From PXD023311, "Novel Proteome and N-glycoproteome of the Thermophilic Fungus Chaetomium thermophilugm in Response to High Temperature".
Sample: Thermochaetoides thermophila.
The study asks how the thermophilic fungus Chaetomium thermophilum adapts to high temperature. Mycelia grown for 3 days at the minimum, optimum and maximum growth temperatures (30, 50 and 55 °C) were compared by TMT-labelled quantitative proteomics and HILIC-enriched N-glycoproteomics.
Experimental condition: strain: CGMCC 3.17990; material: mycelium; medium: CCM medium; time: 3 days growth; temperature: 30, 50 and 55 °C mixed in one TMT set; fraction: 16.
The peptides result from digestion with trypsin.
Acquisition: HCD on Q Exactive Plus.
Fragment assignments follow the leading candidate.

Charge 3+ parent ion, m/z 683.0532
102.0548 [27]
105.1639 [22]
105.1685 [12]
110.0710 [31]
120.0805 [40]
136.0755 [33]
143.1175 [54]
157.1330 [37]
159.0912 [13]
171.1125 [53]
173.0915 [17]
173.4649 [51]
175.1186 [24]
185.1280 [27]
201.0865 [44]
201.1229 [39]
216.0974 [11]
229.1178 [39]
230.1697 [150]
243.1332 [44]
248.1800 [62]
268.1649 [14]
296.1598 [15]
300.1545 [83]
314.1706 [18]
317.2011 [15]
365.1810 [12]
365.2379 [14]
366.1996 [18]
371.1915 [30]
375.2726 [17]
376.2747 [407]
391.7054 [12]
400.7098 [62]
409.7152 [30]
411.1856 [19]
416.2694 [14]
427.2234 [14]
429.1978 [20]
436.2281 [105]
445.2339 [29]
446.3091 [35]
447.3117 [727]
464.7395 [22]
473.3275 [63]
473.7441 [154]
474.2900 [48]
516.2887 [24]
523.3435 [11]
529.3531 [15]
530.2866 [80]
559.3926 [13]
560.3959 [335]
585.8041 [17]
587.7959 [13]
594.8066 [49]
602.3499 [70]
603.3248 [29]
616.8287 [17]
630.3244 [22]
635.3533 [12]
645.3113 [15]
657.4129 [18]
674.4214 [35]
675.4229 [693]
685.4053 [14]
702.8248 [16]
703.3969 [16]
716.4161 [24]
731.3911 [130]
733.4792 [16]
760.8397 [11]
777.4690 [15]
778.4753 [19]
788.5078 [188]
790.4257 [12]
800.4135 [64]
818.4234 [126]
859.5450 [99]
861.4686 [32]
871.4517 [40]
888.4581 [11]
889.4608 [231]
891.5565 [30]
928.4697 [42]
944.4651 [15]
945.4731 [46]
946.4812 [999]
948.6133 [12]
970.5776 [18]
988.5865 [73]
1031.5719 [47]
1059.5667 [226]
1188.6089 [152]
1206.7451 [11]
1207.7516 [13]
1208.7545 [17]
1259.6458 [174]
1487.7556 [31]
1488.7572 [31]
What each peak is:
ion	m/z
y1	376.27
y2	447.31
y3	560.40
y4	675.42
y5	788.51
y6	859.55
y7	988.59
b2	474.29
b3	602.35
b4	731.39
b5	818.42
b6	889.46
b7	946.48
b8	1059.57
b9	1188.61
b10	1259.65
b12	1487.76
y4-H2O	657.41
y7-H2O	970.58
b5-H2O	800.41
b6-H2O	871.45
b7-H2O	928.47
a4	703.40
a5	790.43
a6	861.47
a8	1031.57
int. GI-CO	143.12
int. AI-CO	157.13
int. GI	171.11
int. EA-CO	173.09
int. AI	185.13
int. EA	201.09
int. ID-CO	201.12
int. SAG	216.10
int. ID	229.12
int. IE	243.13
int. IEA-H2O	296.16
int. GIE	300.15
int. IEA	314.17
int. AGIE	371.19
int. EAID	429.20
immonium E	102.05
immonium F	120.08
intact tag	230.17
b12 M+1	1488.76
Likeliest peptide: [TMT6plex]-PFQESAGIEAIDIAK[TMT6plex]
Confidence: 99%
Modifications: a TMT 6/10/11-plex tag on the N-terminus and a TMT 6/10/11-plex tag on K15; Formula: C87[13C]8H153N19[15N]2O28; Intensity explained: 79%; Source protein: Glycine cleavage system P protein (CTHT_0010930, G0S0R1); Location: 934-948; Protein's organism: Chaetomium thermophilum; Precursor neutral mass: 2046.138 Da